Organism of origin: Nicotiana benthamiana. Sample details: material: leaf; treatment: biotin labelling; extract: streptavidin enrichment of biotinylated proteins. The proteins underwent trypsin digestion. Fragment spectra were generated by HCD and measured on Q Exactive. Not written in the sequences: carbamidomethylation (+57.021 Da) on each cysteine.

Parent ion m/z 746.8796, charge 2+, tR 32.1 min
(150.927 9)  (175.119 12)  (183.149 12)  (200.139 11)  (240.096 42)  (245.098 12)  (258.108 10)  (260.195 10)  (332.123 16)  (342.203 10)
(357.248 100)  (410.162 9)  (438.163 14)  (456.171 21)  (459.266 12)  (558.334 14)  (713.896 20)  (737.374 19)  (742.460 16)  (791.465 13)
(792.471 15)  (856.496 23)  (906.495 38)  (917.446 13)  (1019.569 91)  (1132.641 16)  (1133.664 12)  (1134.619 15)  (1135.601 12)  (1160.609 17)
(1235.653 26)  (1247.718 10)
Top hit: EQTDIDGYTIPLK - 99%
Molecular formula: C66H105N15O24
Monoisotopic mass: 1491.7457 Da
Matched intensity: 55%
Bond coverage: 7 of 12
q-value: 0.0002
Order not fixed by the main ion series: E1-Q2, G7-I10, L12-K13
What each peak is: 240.10 b2-H2O, 258.11 b2, 260.20 y2, 357.25 y3, 456.17 b4-H2O, 791.47 y7, 906.50 y8, 1019.57 y9, 1134.62 y10, 1235.65 y11
Likely co-fragmented peptide: M[+15.9949]PNIYNALVVQGR/2 at m/z 745.89, with 175.12 y1, 459.27 y4, 558.33 y5, 742.46 y7, 856.50 y8, 1132.64 y10